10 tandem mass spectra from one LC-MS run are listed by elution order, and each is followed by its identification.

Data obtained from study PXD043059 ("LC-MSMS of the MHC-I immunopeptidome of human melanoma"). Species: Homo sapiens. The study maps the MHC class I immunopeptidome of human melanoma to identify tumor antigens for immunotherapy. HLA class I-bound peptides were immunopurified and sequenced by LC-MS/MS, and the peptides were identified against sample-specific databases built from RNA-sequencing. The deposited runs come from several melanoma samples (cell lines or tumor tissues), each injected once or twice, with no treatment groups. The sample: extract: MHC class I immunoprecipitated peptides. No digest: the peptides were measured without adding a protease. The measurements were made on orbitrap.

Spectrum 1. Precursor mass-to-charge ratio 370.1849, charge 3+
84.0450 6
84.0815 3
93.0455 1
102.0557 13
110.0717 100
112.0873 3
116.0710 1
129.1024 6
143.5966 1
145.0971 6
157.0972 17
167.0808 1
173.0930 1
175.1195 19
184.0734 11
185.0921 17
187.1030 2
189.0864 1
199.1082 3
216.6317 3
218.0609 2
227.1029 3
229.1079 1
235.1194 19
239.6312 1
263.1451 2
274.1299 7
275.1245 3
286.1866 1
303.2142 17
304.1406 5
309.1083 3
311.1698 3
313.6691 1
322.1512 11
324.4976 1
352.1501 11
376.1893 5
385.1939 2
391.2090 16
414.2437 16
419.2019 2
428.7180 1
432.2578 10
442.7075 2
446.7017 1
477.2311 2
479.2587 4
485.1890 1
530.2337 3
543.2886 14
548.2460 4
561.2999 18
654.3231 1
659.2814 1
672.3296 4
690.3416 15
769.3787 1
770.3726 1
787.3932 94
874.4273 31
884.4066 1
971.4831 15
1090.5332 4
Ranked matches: {"HPSPEEEKR": 0.99}
Explained intensity: 85%
Ions assigned:
84.0450 6 immonium E-H2O
84.0815 3 immonium K-NH3
93.0455 1 unknown
102.0557 13 immonium E
110.0717 100 immonium H
112.0873 3 immonium R-NH3
116.0710 1 unknown
129.1024 6 unknown
143.5966 1 y2-NH3²⁺
145.0971 6 unknown
157.0972 17 int PS-CO
167.0808 1 int PS-H2O
173.0930 1 unknown
175.1195 19 y1
184.0734 11 unknown
185.0921 17 int PS
187.1030 2 unknown
189.0864 1 unknown
199.1082 3 int PE-CO
216.6317 3 y3²⁺
218.0609 2 unknown
227.1029 3 int PE
229.1079 1 unknown
235.1194 19 b2
239.6312 1 unknown
263.1451 2 unknown
274.1299 7 unknown
275.1245 3 unknown
286.1866 1 y2-NH3
303.2142 17 y2
304.1406 5 b3-H2O
309.1083 3 unknown
311.1698 3 unknown
313.6691 1 unknown
322.1512 11 b3
324.4976 1 y8³⁺
352.1501 11 unknown
376.1893 5 unknown
385.1939 2 y6-H2O²⁺
391.2090 16 a4
414.2437 16 y3-H2O
419.2019 2 b4
428.7180 1 unknown
432.2578 10 y3
442.7075 2 unknown
446.7017 1 unknown
477.2311 2 unknown
479.2587 4 unknown
485.1890 1 int PEEE
530.2337 3 b5-H2O
543.2886 14 y4-H2O
548.2460 4 b5
561.2999 18 y4
654.3231 1 unknown
659.2814 1 b6-H2O
672.3296 4 y5-H2O
690.3416 15 y5
769.3787 1 y6-H2O
770.3726 1 y6-NH3
787.3932 94 y6
874.4273 31 y7
884.4066 1 unknown
971.4831 15 y8
1090.5332 4 unknown

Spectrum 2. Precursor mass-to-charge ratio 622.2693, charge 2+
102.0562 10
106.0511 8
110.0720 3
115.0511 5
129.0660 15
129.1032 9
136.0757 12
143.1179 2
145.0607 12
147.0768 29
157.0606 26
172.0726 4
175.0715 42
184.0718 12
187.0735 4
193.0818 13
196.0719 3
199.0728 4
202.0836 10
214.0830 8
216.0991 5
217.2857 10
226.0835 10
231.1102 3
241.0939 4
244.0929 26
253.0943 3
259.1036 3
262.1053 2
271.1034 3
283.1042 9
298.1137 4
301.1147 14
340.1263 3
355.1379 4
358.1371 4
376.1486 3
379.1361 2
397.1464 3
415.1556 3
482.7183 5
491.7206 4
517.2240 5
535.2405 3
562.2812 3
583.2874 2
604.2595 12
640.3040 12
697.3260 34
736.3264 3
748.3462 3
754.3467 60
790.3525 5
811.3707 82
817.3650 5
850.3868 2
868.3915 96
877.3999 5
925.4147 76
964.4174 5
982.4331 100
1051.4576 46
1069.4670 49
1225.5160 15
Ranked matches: {"SSSGGGGGGGRFSSS": 0.99}
Explained intensity: 82%
Ions assigned:
102.0562 10 unknown
106.0511 8 y1
110.0720 3 unknown
115.0511 5 int GG
129.0660 15 unknown
129.1032 9 unknown
136.0757 12 unknown
143.1179 2 unknown
145.0607 12 int SG
147.0768 29 a2
157.0606 26 b2-H2O
172.0726 4 int GGG
175.0715 42 b2
184.0718 12 int SGG-H2O
187.0735 4 unknown
193.0818 13 y2
196.0719 3 unknown
199.0728 4 unknown
202.0836 10 int SGG
214.0830 8 unknown
216.0991 5 unknown
217.2857 10 unknown
226.0835 10 unknown
231.1102 3 unknown
241.0939 4 unknown
244.0929 26 b3-H2O
253.0943 3 unknown
259.1036 3 int SGGG
262.1053 2 b3
271.1034 3 unknown
283.1042 9 unknown
298.1137 4 unknown
301.1147 14 b4-H2O
340.1263 3 unknown
355.1379 4 unknown
358.1371 4 b5-H2O
376.1486 3 b5
379.1361 2 unknown
397.1464 3 unknown
415.1556 3 b6-H2O
482.7183 5 b12²⁺
491.7206 4 y12²⁺
517.2240 5 b13-H2O²⁺
535.2405 3 y13²⁺
562.2812 3 unknown
583.2874 2 y5
604.2595 12 unknown
640.3040 12 y6
697.3260 34 y7
736.3264 3 y8-H2O
748.3462 3 unknown
754.3467 60 y8
790.3525 5 unknown
811.3707 82 y9
817.3650 5 b11
850.3868 2 y10-H2O
868.3915 96 y10
877.3999 5 unknown
925.4147 76 y11
964.4174 5 b12
982.4331 100 y12
1051.4576 46 b13
1069.4670 49 y13
1225.5160 15 unknown

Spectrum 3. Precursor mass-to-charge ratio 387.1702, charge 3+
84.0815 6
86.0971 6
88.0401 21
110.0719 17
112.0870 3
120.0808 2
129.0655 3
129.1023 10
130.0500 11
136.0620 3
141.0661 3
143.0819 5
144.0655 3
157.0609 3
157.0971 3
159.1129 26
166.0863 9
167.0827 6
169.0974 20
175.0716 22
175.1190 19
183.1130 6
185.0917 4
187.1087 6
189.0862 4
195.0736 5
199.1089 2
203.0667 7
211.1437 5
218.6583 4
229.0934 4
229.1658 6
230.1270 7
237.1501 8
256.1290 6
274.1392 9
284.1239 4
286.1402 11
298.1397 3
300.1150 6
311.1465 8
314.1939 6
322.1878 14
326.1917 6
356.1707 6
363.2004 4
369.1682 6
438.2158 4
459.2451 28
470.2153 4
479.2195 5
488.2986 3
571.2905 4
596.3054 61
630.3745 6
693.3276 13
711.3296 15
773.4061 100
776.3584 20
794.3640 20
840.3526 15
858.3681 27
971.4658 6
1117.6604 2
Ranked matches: {"DSVM(+15.99)DHHFR": 0.99}
Explained intensity: 54%
Ions assigned:
84.0815 6 unknown
86.0971 6 unknown
88.0401 21 a1
110.0719 17 immonium H
112.0870 3 immonium R-NH3
120.0808 2 immonium F
129.0655 3 unknown
129.1023 10 unknown
130.0500 11 unknown
136.0620 3 unknown
141.0661 3 unknown
143.0819 5 unknown
144.0655 3 unknown
157.0609 3 unknown
157.0971 3 unknown
159.1129 26 int SV-CO
166.0863 9 unknown
167.0827 6 unknown
169.0974 20 int SV-H2O
175.0716 22 a2
175.1190 19 y1
183.1130 6 unknown
185.0917 4 unknown
187.1087 6 int SV
189.0862 4 unknown
195.0736 5 unknown
199.1089 2 unknown
203.0667 7 b2
211.1437 5 unknown
218.6583 4 unknown
229.0934 4 unknown
229.1658 6 unknown
230.1270 7 y3²⁺
237.1501 8 unknown
256.1290 6 unknown
274.1392 9 a3
284.1239 4 b3-H2O
286.1402 11 unknown
298.1397 3 unknown
300.1150 6 unknown
311.1465 8 unknown
314.1939 6 unknown
322.1878 14 y2
326.1917 6 unknown
356.1707 6 y5²⁺
363.2004 4 unknown
369.1682 6 unknown
438.2158 4 unknown
459.2451 28 y3
470.2153 4 y7-H2O²⁺
479.2195 5 y7²⁺
488.2986 3 unknown
571.2905 4 unknown
596.3054 61 y4
630.3745 6 unknown
693.3276 13 y5-H2O
711.3296 15 y5
773.4061 100 unknown
776.3584 20 unknown
794.3640 20 y6-CH4SO
840.3526 15 y6-H2O
858.3681 27 y6
971.4658 6 unknown
1117.6604 2 unknown

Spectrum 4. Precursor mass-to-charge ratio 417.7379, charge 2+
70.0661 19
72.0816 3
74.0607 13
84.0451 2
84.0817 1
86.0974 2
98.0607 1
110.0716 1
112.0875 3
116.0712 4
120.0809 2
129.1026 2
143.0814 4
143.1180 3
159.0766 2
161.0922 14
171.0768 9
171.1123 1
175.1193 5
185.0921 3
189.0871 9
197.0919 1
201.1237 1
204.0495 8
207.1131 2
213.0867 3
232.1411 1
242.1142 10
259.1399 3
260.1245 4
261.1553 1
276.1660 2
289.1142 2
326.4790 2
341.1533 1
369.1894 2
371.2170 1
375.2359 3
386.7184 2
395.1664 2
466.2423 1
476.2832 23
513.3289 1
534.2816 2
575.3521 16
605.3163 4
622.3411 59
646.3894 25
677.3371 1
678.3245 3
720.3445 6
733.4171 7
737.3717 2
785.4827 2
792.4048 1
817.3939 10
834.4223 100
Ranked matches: {"TSAVTVTR": 0.99}
Explained intensity: 36%
Ions assigned:
70.0661 19 unknown
72.0816 3 immonium V
74.0607 13 a1
84.0451 2 unknown
84.0817 1 unknown
86.0974 2 unknown
98.0607 1 unknown
110.0716 1 unknown
112.0875 3 immonium R-NH3
116.0712 4 unknown
120.0809 2 unknown
129.1026 2 unknown
143.0814 4 unknown
143.1180 3 unknown
159.0766 2 unknown
161.0922 14 a2
171.0768 9 b2-H2O
171.1123 1 unknown
175.1193 5 y1
185.0921 3 unknown
189.0871 9 b2
197.0919 1 unknown
201.1237 1 unknown
204.0495 8 unknown
207.1131 2 unknown
213.0867 3 unknown
232.1411 1 unknown
242.1142 10 b3-H2O
259.1399 3 y2-NH3
260.1245 4 b3
261.1553 1 unknown
276.1660 2 y2
289.1142 2 unknown
326.4790 2 unknown
341.1533 1 unknown
369.1894 2 unknown
371.2170 1 unknown
375.2359 3 y3
386.7184 2 unknown
395.1664 2 unknown
466.2423 1 unknown
476.2832 23 y4
513.3289 1 unknown
534.2816 2 unknown
575.3521 16 y5
605.3163 4 unknown
622.3411 59 unknown
646.3894 25 y6
677.3371 1 unknown
678.3245 3 unknown
720.3445 6 unknown
733.4171 7 y7
737.3717 2 unknown
785.4827 2 unknown
792.4048 1 unknown
817.3939 10 unknown
834.4223 100 unknown

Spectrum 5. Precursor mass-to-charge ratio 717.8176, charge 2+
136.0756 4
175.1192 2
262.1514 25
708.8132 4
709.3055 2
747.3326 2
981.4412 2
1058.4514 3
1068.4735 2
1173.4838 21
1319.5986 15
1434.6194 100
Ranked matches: {"DAYSSFGSRSDSR": 0.90}
Explained intensity: 100%
Ions assigned:
136.0756 4 immonium Y
175.1192 2 y1
262.1514 25 y2
708.8132 4 precursor-H2O²⁺
709.3055 2 precursor-NH3²⁺
747.3326 2 y7-NH3
981.4412 2 y9-NH3
1058.4514 3 b10
1068.4735 2 y10-NH3
1173.4838 21 b11
1319.5986 15 y12
1434.6194 100 precursor

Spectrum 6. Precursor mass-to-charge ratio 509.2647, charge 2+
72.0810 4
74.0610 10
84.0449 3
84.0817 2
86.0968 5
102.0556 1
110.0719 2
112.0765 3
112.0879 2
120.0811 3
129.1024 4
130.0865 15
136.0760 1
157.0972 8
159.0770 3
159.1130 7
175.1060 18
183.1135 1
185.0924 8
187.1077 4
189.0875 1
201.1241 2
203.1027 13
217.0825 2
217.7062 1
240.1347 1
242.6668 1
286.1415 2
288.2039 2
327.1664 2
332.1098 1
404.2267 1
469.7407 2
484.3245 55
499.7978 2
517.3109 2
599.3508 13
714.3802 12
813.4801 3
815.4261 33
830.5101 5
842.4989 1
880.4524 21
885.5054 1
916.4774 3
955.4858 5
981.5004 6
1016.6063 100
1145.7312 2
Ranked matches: {"TTTDDPVIR": 0.99}
Explained intensity: 46%
Ions assigned:
72.0810 4 immonium V
74.0610 10 a1
84.0449 3 unknown
84.0817 2 unknown
86.0968 5 immonium L/I
102.0556 1 unknown
110.0719 2 unknown
112.0765 3 unknown
112.0879 2 immonium R-NH3
120.0811 3 unknown
129.1024 4 unknown
130.0865 15 unknown
136.0760 1 unknown
157.0972 8 unknown
159.0770 3 unknown
159.1130 7 unknown
175.1060 18 a2
183.1135 1 unknown
185.0924 8 b2-H2O
187.1077 4 unknown
189.0875 1 int TD-CO
201.1241 2 unknown
203.1027 13 b2
217.0825 2 int TD
217.7062 1 unknown
240.1347 1 unknown
242.6668 1 y4²⁺
286.1415 2 b3-H2O
288.2039 2 y2
327.1664 2 unknown
332.1098 1 int TDD
404.2267 1 unknown
469.7407 2 unknown
484.3245 55 y4
499.7978 2 unknown
517.3109 2 unknown
599.3508 13 y5
714.3802 12 y6
813.4801 3 unknown
815.4261 33 y7
830.5101 5 unknown
842.4989 1 unknown
880.4524 21 unknown
885.5054 1 unknown
916.4774 3 y8
955.4858 5 unknown
981.5004 6 unknown
1016.6063 100 unknown
1145.7312 2 unknown

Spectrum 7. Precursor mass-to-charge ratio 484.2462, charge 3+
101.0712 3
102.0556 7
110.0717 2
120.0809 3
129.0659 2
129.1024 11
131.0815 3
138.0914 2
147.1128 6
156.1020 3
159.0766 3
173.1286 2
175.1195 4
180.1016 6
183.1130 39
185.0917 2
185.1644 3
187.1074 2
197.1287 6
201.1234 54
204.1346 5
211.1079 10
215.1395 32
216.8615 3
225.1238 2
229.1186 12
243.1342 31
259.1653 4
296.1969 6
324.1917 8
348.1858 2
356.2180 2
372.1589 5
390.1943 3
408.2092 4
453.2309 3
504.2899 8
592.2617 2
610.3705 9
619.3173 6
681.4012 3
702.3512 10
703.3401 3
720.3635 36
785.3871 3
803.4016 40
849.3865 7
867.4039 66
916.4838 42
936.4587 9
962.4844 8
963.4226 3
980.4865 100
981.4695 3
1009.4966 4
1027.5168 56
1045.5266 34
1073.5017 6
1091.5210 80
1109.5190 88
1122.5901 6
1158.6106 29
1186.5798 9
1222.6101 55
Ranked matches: {"EVIEIM(+15.99)TDRGSGK": 0.99}
Explained intensity: 78%
Ions assigned:
101.0712 3 unknown
102.0556 7 a1
110.0717 2 unknown
120.0809 3 unknown
129.0659 2 unknown
129.1024 11 y1-H2O
131.0815 3 unknown
138.0914 2 unknown
147.1128 6 y1
156.1020 3 unknown
159.0766 3 unknown
173.1286 2 unknown
175.1195 4 unknown
180.1016 6 unknown
183.1130 39 unknown
185.0917 2 unknown
185.1644 3 unknown
187.1074 2 y2-NH3
197.1287 6 unknown
201.1234 54 a2
204.1346 5 y2
211.1079 10 b2-H2O
215.1395 32 int IE-CO
216.8615 3 unknown
225.1238 2 int IE-H2O
229.1186 12 b2
243.1342 31 int IE
259.1653 4 unknown
296.1969 6 unknown
324.1917 8 b3-H2O
348.1858 2 y4
356.2180 2 int IEI
372.1589 5 unknown
390.1943 3 unknown
408.2092 4 y11³⁺
453.2309 3 b4-H2O
504.2899 8 y5
592.2617 2 unknown
610.3705 9 unknown
619.3173 6 y6
681.4012 3 unknown
702.3512 10 y7-H2O
703.3401 3 y7-NH3
720.3635 36 y7
785.3871 3 unknown
803.4016 40 y8-CH4SO
849.3865 7 y8-H2O
867.4039 66 y8
916.4838 42 y9-CH4SO
936.4587 9 unknown
962.4844 8 unknown
963.4226 3 unknown
980.4865 100 y9
981.4695 3 unknown
1009.4966 4 unknown
1027.5168 56 unknown
1045.5266 34 y10-CH4SO
1073.5017 6 unknown
1091.5210 80 y10-H2O
1109.5190 88 y10
1122.5901 6 unknown
1158.6106 29 y11-CH4SO
1186.5798 9 unknown
1222.6101 55 y11

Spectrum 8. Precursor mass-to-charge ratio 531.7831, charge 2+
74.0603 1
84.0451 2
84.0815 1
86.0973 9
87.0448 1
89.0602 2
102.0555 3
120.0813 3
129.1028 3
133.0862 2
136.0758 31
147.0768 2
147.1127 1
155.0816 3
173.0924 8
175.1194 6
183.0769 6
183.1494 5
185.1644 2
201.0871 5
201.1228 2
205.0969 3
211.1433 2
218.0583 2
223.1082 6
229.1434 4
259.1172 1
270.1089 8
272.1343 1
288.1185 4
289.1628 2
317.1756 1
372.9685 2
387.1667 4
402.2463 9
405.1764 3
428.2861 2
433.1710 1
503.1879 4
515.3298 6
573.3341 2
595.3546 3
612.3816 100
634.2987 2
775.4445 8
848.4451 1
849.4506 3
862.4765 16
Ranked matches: {"EASYPILNR": 0.99}
Explained intensity: 79%
Ions assigned:
74.0603 1 unknown
84.0451 2 immonium E-H2O
84.0815 1 unknown
86.0973 9 immonium L/I
87.0448 1 unknown
89.0602 2 unknown
102.0555 3 a1
120.0813 3 unknown
129.1028 3 unknown
133.0862 2 unknown
136.0758 31 immonium Y
147.0768 2 unknown
147.1127 1 unknown
155.0816 3 unknown
173.0924 8 a2
175.1194 6 y1
183.0769 6 b2-H2O
183.1494 5 int PI-CO
185.1644 2 unknown
201.0871 5 b2
201.1228 2 unknown
205.0969 3 unknown
211.1433 2 int PI
218.0583 2 unknown
223.1082 6 unknown
229.1434 4 unknown
259.1172 1 unknown
270.1089 8 b3-H2O
272.1343 1 y2-NH3
288.1185 4 b3
289.1628 2 y2
317.1756 1 unknown
372.9685 2 unknown
387.1667 4 unknown
402.2463 9 y3
405.1764 3 unknown
428.2861 2 unknown
433.1710 1 b4-H2O
503.1879 4 unknown
515.3298 6 y4
573.3341 2 unknown
595.3546 3 y5-NH3
612.3816 100 y5
634.2987 2 unknown
775.4445 8 y6
848.4451 1 unknown
849.4506 3 unknown
862.4765 16 y7

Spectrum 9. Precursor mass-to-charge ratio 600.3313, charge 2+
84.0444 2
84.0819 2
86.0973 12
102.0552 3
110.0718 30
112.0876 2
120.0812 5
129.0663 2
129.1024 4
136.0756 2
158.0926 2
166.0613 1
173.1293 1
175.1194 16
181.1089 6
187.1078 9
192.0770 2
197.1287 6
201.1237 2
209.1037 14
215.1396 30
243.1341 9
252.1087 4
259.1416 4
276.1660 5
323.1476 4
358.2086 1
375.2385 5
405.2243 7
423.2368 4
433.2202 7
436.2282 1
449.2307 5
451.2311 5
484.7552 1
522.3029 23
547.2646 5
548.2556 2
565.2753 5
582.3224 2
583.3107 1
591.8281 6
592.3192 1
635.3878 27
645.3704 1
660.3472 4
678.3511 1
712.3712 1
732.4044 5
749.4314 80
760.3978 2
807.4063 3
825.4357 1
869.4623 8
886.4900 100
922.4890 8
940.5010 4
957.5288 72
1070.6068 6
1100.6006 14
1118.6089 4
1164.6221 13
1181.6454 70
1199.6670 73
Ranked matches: {"EIAHNLFVTR": 0.99}
Explained intensity: 68%
Ions assigned:
84.0444 2 immonium E-H2O
84.0819 2 unknown
86.0973 12 immonium L/I
102.0552 3 a1
110.0718 30 immonium H
112.0876 2 immonium R-NH3
120.0812 5 immonium F
129.0663 2 unknown
129.1024 4 unknown
136.0756 2 unknown
158.0926 2 y1-NH3
166.0613 1 unknown
173.1293 1 int VT-CO
175.1194 16 y1
181.1089 6 int AH-CO
187.1078 9 unknown
192.0770 2 unknown
197.1287 6 unknown
201.1237 2 int VT
209.1037 14 int AH
215.1396 30 a2
243.1341 9 b2
252.1087 4 int HN
259.1416 4 y2-NH3
276.1660 5 y2
323.1476 4 int AHN
358.2086 1 y3-NH3
375.2385 5 y3
405.2243 7 unknown
423.2368 4 a4
433.2202 7 b4-H2O
436.2282 1 int IAHN
449.2307 5 unknown
451.2311 5 b4
484.7552 1 unknown
522.3029 23 y4
547.2646 5 b5-H2O
548.2556 2 unknown
565.2753 5 b5
582.3224 2 unknown
583.3107 1 unknown
591.8281 6 unknown
592.3192 1 unknown
635.3878 27 y5
645.3704 1 unknown
660.3472 4 b6-H2O
678.3511 1 b6
712.3712 1 unknown
732.4044 5 y6-NH3
749.4314 80 y6
760.3978 2 unknown
807.4063 3 b7-H2O
825.4357 1 b7
869.4623 8 y7-NH3
886.4900 100 y7
922.4890 8 unknown
940.5010 4 y8-NH3
957.5288 72 y8
1070.6068 6 y9
1100.6006 14 unknown
1118.6089 4 unknown
1164.6221 13 unknown
1181.6454 70 unknown
1199.6670 73 unknown

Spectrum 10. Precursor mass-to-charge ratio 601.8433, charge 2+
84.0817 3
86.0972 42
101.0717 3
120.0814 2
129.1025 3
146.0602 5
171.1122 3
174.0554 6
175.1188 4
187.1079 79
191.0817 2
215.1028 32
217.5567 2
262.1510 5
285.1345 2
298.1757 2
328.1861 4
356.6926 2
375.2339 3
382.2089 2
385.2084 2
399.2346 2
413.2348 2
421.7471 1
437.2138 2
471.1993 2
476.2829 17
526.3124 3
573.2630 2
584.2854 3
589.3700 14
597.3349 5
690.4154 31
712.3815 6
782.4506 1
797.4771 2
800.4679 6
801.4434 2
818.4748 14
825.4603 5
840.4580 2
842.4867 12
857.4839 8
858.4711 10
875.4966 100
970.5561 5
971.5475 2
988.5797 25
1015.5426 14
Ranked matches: {"DVIGQTITISR": 0.99}
Explained intensity: 80%
Ions assigned:
84.0817 3 unknown
86.0972 42 immonium L/I
101.0717 3 immonium Q
120.0814 2 unknown
129.1025 3 unknown
146.0602 5 unknown
171.1122 3 int IG
174.0554 6 unknown
175.1188 4 y1
187.1079 79 a2
191.0817 2 unknown
215.1028 32 b2
217.5567 2 unknown
262.1510 5 y2
285.1345 2 unknown
298.1757 2 unknown
328.1861 4 b3
356.6926 2 unknown
375.2339 3 y3
382.2089 2 unknown
385.2084 2 b4
399.2346 2 unknown
413.2348 2 unknown
421.7471 1 unknown
437.2138 2 unknown
471.1993 2 unknown
476.2829 17 y4
526.3124 3 unknown
573.2630 2 unknown
584.2854 3 unknown
589.3700 14 y5
597.3349 5 unknown
690.4154 31 y6
712.3815 6 unknown
782.4506 1 unknown
797.4771 2 unknown
800.4679 6 y7-H2O
801.4434 2 y7-NH3
818.4748 14 y7
825.4603 5 unknown
840.4580 2 unknown
842.4867 12 unknown
857.4839 8 y8-H2O
858.4711 10 y8-NH3
875.4966 100 y8
970.5561 5 unknown
971.5475 2 y9-NH3
988.5797 25 y9
1015.5426 14 unknown